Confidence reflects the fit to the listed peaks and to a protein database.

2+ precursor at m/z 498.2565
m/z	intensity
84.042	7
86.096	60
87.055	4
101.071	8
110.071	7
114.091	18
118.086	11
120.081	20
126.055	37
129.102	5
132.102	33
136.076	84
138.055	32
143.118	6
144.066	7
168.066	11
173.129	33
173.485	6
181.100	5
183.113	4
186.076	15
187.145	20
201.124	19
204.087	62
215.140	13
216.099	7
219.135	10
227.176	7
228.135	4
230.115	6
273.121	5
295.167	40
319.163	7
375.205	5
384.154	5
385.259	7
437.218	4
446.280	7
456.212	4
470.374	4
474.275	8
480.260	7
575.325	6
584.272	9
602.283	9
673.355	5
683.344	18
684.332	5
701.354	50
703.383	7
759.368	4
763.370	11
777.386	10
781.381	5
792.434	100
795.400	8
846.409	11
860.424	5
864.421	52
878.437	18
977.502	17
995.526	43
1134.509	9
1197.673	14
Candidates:
* SLEGSQVYL [0.95]
PTMs: none
Molecular formula: C44H70N10O16
Theoretical neutral mass: 994.4971 Da
Explained intensity: 46%
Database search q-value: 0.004
Precursor neutral mass: 994.498 Da
Residues the ladder does not order: S1-L2, E3-Q6
Fragment assignments: 132.102 y1 | 295.167 y2 | 795.400 y7 | 201.124 b2 | 602.283 b6 | 701.354 b7 | 864.421 b8 | 114.091 y1-H2O | 777.386 y7-H2O | 183.113 b2-H2O | 456.212 b5-H2O | 584.272 b6-H2O | 683.344 b7-H2O | 684.332 b7-NH3 | 846.409 b8-H2O | 173.129 a2 | 673.355 a7 | 216.099 internal SQ | 228.135 internal QV | 273.121 internal GSQ | 86.096 imm(L/I) | 101.071 imm(Q) | 136.076 imm(Y)

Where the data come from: The biological source of the sample is Homo sapiens. No digest: the peptides were measured without adding a protease. These spectra were measured on Orbitrap Fusion.